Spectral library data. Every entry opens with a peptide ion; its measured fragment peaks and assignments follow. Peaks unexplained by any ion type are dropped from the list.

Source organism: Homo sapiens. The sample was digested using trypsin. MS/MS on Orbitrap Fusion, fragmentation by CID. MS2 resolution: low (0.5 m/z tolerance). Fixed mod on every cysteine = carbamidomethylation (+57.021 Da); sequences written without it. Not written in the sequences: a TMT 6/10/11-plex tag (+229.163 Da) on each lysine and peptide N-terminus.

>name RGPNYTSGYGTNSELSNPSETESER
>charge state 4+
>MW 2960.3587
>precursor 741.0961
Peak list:
(523.25, 16%) <b3-17>
(621.35, 18%) <y5>
(692.60, 16%) <b11^2>
(793.18, 19%) <b13^2>
(837.29, 11%) <y7>
(857.18, 55%) <b14^2>
(914.18, 48%) <b15^2>
(934.29, 93%) <y8>
(957.75, 36%) <b16^2>
(1014.80, 100%) <b17^2>
(1048.17, 13%) <y9>
(1135.19, 10%) <y10>
Probability: 99%

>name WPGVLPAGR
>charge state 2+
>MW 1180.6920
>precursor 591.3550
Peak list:
(383.20, 4%) <y4-17>
(388.25, 16%) <a1>
(400.26, 4%) <y4>
(416.28, 44%) <b1>
(417.25, 5%) <b1 M+1>
(570.30, 6%) <b3>
(582.42, 13%) <prec-18^2>
(641.42, 2%) <a4>
(669.37, 10%) <y7 or b4>
(766.32, 100%) <y8>
(767.41, 15%) <y8 M+1>
(782.61, 18%) <b5>
Probability: 99%